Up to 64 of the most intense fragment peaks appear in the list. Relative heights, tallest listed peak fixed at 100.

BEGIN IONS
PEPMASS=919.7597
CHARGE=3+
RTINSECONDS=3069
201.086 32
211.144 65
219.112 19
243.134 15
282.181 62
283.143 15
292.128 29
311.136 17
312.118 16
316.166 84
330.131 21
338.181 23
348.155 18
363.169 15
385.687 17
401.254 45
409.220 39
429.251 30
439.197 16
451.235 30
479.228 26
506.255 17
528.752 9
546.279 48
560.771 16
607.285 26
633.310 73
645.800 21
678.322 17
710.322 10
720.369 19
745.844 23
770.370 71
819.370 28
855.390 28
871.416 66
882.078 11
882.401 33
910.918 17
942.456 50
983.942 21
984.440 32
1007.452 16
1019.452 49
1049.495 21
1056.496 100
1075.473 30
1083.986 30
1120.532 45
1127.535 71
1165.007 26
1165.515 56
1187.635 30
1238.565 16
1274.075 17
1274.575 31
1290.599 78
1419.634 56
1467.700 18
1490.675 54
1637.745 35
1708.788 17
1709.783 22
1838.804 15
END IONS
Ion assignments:
338.181 y(2)
409.220 y(3)
546.279 y(4)
633.310 y(5)
770.370 y(6)
385.687 y(6)(2+)
871.416 y(7)
942.456 y(8)
1056.496 y(9)
528.752 y(9)(2+)
1127.535 y(10)
1290.599 y(11)
645.800 y(11)(2+)
1419.634 y(12)
710.322 y(12)(2+)
1490.675 y(13)
745.844 y(13)(2+)
1637.745 y(14)
819.370 y(14)(2+)
1708.788 y(15)
983.942 y(17)(2+)
1019.452 y(18)(2+)
1165.007 y(20)(2+)
1238.565 y(21)(2+)
1274.075 y(22)(2+)
211.144 b(2)
282.181 b(3)
429.251 b(4)
720.369 b(6)
1049.495 b(9)
1120.532 b(10)
401.254 a(4)
201.086 internal AE
219.112 internal AF
292.128 internal YQ
312.118 internal AEE-H2O
316.166 internal PAF
330.131 internal AEE
348.155 internal EAF
363.169 internal YQA
439.197 internal FYQ
479.228 internal PAFY
607.285 internal PAFYQ
678.322 internal PAFYQA
984.440 y(17)(2+) iso1
1165.515 y(20)(2+) iso1
1274.575 y(22)(2+) iso1
1709.783 y(15) iso1
Potential peptides:
1. LPAFYQAEEAFAEYANATHSHAYR (prob. 99%)
Matched intensity: 84%
Cleavages seen: 19 of 23
Organism: Salmonella enterica
Precursor neutral mass: 2756.257 Da
Order not fixed by the main ion series: L1-P2, Y5-Q6, Y23-R24

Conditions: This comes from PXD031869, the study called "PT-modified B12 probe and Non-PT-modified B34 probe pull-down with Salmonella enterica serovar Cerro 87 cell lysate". In terms of species, the sample is from Salmonella enterica subsp. enterica serovar Cerro. Conditions of this sample: strain: Cerro 87; material: cell lysate pull-down; medium: LB; treatment: PT-modified DNA probe B12 pull-down. Enzyme: trypsin. Spectra from Q Exactive.